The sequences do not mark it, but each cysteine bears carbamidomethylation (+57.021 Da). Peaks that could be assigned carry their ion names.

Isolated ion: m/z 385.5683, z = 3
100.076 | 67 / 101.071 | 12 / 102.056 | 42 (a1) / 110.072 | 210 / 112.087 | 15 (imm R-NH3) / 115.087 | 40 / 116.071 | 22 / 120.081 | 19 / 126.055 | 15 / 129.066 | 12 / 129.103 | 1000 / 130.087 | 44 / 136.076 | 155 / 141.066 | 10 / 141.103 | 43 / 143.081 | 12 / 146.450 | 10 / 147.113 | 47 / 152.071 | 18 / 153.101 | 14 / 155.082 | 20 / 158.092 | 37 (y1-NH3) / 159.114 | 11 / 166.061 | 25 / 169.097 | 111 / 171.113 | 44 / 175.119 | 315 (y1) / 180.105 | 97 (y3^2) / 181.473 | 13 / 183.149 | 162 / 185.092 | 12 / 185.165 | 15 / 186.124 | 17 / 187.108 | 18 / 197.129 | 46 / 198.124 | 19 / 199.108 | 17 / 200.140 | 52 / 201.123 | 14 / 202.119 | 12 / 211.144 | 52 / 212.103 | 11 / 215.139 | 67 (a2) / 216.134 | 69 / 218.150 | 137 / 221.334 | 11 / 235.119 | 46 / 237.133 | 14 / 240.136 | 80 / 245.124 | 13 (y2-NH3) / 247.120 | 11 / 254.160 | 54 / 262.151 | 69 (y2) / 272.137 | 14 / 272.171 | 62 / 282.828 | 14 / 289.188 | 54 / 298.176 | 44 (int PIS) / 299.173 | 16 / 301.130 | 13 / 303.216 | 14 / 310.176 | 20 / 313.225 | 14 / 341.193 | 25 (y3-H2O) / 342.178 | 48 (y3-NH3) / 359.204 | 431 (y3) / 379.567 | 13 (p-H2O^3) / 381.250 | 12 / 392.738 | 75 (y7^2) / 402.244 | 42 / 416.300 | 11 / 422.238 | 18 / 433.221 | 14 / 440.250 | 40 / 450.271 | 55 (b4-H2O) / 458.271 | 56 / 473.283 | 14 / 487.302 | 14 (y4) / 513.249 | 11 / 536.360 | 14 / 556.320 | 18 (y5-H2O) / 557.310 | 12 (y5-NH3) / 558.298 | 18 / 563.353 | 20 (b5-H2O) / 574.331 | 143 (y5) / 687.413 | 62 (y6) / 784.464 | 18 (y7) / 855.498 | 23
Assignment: ELKPISKPSR
P(correct): 99%
Molecular formula: C51H91N15O15
Mass error: +1.0 ppm
Explained intensity: 33%
Cleavages seen: 7 of 9
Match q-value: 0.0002
Organism: Neurospora crassa

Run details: The material is from Neurospora crassa. Sample details: strain: FGSC 2489; genotype: wild type; medium: Vogel's salts, pre-grown on 2% sucrose; treatment: D-galacturonic acid + L-rhamnose; dose: 1 mM each; time: 2 minute. Protease for the digest: trypsin. Recorded on Q Exactive.